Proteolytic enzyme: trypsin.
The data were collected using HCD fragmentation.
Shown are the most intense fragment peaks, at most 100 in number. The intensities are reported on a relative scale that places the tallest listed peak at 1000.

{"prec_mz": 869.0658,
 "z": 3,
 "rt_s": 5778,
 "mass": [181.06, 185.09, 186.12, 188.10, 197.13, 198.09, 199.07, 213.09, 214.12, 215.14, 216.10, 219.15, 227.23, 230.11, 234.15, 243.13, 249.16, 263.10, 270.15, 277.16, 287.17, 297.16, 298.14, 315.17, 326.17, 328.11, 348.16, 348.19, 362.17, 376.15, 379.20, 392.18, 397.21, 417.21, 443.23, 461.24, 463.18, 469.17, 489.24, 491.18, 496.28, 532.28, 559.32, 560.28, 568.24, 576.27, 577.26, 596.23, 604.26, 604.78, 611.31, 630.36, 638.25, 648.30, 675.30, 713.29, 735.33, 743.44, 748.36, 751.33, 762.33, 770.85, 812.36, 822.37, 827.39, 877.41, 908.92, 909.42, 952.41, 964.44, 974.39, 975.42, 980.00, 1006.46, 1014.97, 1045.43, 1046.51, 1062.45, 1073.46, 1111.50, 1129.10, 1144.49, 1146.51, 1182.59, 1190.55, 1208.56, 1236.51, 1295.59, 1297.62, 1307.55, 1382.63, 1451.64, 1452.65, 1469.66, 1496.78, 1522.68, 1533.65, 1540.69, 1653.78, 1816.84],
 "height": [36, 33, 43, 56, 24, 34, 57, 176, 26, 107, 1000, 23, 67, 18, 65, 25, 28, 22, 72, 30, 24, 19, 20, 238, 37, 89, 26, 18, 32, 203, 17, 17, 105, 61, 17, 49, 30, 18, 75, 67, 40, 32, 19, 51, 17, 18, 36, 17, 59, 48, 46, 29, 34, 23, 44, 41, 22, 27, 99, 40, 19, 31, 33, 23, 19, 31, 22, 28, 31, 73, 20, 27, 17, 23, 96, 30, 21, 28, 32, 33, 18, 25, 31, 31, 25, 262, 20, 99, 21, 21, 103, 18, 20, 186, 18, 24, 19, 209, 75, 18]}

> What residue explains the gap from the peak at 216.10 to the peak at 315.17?
Spacing 99.07 -> valine (V), residue mass 99.07.

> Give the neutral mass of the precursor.
Multiplying (m/z − 1.00728) by 3 gives a neutral mass of 2604.176 Da.

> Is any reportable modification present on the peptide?
No, none to report.

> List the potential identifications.
TNVFDPDYLASSSPFSEHDVYSK
Chance of being right: 99%

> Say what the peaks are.
185.09: internal SP
186.12: internal NV-CO
188.10: a2
198.09: b2-H2O
199.07: b2-NH3
213.09: internal DP
214.12: internal NV
216.10: b2
234.15: y2
249.16: internal YL-CO
263.10: internal FD
277.16: internal YL
287.17: a3
297.16: b3-H2O
298.14: b3-NH3
315.17: b3
328.11: internal DPD
348.19: internal YLA
362.17: internal VFD
376.15: internal PDY
379.20: y3-H2O
392.18: internal DYL
397.21: y3
469.17: internal SEHD
489.24: internal PDYL
491.18: internal DPDY
496.28: y4
560.28: internal PDYLA
577.26: b5
604.78: y10²⁺
611.31: y5
648.30: y11²⁺
713.29: internal PFSEHD
735.33: y13²⁺
748.36: y6
762.33: y14-NH3²⁺
770.85: y14²⁺
827.39: y15²⁺
877.41: y7
908.92: y16²⁺
952.41: b8
964.44: y8
1014.97: y18²⁺
1111.50: y9
1190.55: y10-H2O
1208.56: y10
1295.59: y11
1382.63: y12
1451.64: y13-H2O
1452.65: y13-H2O M+1
1469.66: y13
1522.68: y14-H2O
1540.69: y14
1653.78: y15
1816.84: y16

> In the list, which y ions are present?
y2, y3, y4, y5, y6, y7, y8, y9, y10, y11, y12, y13, y14, y15, y16 and y18.